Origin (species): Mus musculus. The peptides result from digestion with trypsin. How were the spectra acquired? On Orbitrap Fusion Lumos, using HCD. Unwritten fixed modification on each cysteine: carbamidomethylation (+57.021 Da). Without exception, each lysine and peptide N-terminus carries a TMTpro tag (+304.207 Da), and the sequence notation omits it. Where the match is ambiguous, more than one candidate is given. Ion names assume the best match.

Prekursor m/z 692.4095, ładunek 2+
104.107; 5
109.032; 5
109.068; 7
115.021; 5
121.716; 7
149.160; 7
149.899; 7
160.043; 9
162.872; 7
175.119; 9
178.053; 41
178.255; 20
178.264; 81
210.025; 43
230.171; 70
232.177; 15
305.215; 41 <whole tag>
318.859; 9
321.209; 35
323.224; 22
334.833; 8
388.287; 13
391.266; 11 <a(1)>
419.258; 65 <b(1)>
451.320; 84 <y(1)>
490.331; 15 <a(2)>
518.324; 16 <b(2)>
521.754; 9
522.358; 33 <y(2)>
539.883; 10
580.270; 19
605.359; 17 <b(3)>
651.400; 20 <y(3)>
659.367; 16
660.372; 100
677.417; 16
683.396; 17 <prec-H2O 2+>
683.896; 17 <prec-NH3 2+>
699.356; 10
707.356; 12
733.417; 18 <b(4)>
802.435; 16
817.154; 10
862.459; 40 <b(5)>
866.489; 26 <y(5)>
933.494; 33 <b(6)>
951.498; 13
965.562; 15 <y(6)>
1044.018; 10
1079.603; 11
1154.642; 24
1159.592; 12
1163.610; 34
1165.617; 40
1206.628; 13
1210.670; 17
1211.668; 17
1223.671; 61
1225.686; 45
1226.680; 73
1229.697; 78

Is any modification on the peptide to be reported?
Nope.

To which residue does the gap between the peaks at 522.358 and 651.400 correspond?
That is a gap of 129.042, so it matches glutamate (E) (residue mass 129.043).

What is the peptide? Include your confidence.
NVSQEAK
P(correct): 99%

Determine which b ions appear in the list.
b1, b2, b3, b4, b5 and b6.